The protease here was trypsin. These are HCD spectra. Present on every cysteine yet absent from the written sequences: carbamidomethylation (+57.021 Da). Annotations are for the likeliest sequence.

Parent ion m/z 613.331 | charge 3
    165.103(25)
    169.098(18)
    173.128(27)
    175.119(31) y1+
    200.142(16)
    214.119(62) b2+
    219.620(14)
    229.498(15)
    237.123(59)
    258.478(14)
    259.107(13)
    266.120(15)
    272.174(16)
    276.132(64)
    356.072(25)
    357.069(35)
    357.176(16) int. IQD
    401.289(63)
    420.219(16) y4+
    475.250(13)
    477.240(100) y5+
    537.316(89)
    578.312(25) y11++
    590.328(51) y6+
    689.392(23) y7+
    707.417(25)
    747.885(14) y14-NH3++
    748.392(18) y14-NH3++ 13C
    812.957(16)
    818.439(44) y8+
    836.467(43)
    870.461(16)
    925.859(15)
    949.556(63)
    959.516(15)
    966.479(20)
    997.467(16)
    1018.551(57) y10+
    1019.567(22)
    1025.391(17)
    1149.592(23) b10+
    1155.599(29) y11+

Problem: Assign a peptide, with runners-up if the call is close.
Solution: VNIQDIHSIEVLGGSTR, probability 0.99